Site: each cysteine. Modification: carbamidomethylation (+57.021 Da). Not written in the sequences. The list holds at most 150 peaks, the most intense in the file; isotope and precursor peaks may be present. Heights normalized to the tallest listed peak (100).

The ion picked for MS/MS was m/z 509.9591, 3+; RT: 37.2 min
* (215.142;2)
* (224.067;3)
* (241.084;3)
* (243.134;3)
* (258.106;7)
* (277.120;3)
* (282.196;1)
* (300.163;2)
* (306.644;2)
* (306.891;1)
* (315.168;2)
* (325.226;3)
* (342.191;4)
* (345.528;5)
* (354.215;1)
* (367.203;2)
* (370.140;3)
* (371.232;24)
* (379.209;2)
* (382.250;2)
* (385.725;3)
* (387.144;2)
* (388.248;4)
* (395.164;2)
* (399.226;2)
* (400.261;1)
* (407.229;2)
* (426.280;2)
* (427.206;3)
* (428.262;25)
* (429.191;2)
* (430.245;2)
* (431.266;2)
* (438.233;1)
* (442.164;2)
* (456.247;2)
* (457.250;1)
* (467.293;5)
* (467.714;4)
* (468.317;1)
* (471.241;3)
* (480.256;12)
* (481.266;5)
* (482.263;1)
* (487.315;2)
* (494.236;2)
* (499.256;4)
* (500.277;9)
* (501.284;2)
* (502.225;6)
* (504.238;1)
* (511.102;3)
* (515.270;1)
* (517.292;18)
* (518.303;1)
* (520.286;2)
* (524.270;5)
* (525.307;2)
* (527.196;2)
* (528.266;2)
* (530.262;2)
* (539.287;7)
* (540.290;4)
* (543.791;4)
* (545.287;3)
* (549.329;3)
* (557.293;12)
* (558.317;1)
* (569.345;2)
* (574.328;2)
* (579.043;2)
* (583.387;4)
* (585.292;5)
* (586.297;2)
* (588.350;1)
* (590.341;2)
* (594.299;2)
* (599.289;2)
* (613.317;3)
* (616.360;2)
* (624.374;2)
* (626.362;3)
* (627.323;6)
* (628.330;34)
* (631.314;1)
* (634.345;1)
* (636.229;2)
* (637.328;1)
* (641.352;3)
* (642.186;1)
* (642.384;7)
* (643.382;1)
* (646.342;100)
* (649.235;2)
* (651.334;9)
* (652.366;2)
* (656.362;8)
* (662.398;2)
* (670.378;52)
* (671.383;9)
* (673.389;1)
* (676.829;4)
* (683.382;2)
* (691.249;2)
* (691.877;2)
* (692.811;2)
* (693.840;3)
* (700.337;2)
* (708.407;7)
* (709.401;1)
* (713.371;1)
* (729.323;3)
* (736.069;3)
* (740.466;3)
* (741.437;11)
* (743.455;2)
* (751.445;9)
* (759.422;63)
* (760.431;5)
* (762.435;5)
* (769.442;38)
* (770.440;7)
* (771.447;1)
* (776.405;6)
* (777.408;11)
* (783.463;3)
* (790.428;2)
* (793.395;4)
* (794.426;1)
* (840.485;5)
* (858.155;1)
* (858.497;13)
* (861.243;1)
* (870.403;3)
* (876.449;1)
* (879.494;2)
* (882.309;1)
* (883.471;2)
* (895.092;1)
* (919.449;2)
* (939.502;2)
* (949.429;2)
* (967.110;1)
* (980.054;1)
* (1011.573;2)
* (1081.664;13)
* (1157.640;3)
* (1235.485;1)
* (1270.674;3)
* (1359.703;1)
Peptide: LKGELEVIEEQIK - 75%; or LKGEELVIEEQIK - 15%
The order of two neighbouring residues is in doubt.
Matched peaks for the leading candidate: y5 at 646.342; y6 at 759.422; b6 at 670.378; b7 at 769.442; y5-H2O at 628.330; y3-NH3 at 371.232; y4 at 517.292; y7 at 858.497; b7-H2O at 751.445; b6 isotope at 671.383; y4-NH3 at 500.277; a6 at 642.384; b7 isotope at 770.440; internal EQ at 258.106; y6 isotope at 760.431; y7-H2O at 840.485; y3 at 388.248; internal EL at 243.134; internal ELEV at 471.241; b6-H2O at 652.366; internal KGE at 315.168; y4-NH3 isotope at 501.284; b9 at 1011.573; a6 isotope at 643.382; b7 2nd isotope at 771.447

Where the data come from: The biological material was derived from Flavobacterium johnsoniae. Protease used: trypsin. Recorded on timsTOF Pro.